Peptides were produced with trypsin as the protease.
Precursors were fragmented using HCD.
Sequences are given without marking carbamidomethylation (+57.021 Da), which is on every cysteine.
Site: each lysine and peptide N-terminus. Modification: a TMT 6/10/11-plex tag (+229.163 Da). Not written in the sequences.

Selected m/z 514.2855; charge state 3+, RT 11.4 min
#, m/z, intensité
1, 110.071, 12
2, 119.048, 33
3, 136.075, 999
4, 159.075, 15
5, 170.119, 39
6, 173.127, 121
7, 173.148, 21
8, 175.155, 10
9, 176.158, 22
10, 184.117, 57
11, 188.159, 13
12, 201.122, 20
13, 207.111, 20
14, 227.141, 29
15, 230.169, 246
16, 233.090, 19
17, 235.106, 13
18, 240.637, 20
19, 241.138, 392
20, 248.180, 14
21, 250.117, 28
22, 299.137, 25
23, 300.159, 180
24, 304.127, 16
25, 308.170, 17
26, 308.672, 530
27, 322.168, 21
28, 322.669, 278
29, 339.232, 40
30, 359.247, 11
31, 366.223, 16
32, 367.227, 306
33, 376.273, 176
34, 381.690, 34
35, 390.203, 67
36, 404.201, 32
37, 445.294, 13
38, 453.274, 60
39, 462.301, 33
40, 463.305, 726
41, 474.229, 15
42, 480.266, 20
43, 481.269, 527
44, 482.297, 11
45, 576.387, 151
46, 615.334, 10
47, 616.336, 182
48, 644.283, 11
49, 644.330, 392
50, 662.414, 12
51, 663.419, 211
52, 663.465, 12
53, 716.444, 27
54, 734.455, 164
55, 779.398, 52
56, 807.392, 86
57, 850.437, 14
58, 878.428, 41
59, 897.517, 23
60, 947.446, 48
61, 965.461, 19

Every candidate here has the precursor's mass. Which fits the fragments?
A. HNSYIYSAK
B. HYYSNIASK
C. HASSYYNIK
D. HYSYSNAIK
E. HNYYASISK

E - HNYYASISK. Number of matched b and y ions: 5 for A, 4 for B, 3 for C, 3 for D and 16 for E.

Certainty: 99%
Peak annotations: 110.071 = immonium H, 136.075 = immonium Y, 159.075 = internal AS, 173.127 = internal SI-CO, 184.117 = b1 2+, 201.122 = internal SI, 207.111 = internal YA-CO, 230.169 = tag ion, 235.106 = internal YA, 241.138 = b2 2+, 322.669 = b3 2+, 339.232 = a1, 359.247 = y1-NH3, 367.227 = b1, 376.273 = y1, 404.201 = b4 2+, 445.294 = y2-H2O, 453.274 = a2, 463.305 = y2, 474.229 = b6-H2O 2+, 481.269 = b2, 576.387 = y3, 616.336 = a3, 644.330 = b3, 663.419 = y4, 716.444 = y5-H2O, 734.455 = y5, 779.398 = a4, 807.392 = b4, 850.437 = a5, 878.428 = b5, 897.517 = y6, 947.446 = b6-H2O, 965.461 = b6